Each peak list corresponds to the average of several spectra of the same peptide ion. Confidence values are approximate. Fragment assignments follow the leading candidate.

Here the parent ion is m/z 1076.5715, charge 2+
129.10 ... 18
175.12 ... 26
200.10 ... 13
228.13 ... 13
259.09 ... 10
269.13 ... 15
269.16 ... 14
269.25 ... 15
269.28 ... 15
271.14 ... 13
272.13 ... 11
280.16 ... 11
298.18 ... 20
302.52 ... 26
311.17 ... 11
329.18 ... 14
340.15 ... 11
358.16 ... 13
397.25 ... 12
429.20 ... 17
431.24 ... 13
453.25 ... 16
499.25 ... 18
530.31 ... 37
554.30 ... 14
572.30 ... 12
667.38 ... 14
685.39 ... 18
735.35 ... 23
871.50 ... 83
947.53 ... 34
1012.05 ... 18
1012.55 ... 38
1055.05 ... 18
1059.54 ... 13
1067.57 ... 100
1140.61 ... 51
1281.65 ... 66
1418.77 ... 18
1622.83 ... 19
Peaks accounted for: 175.12 = y1, 200.10 = internal-AAG, 228.13 = internal-IN, 259.09 = b2, 272.13 = y3-NH3, 340.15 = b3-H2O, 358.16 = b3, 429.20 = b4, 431.24 = y5, 530.31 = y6, 871.50 = y9, 947.53 = y19^2, 1012.05 = y20^2, 1012.55 = b9, 1067.57 = precursor-H2O^2, 1140.61 = y12, 1281.65 = b12, 1622.83 = b15
Top hit: EEVAINSLRPGDVIEVAAGGR [90%]
Molecular formula: C91H154N28O32
Monoisotopic mass: 2151.1284 Da
Share of listed intensity explained: 62%
Bond coverage: 9 of 20
Taxon: Escherichia coli
Order not shown by the fragments: I5-R9, P10-D12, V13-E15, A17-G20

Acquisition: Source species: Escherichia coli. The data were collected using HCD fragmentation.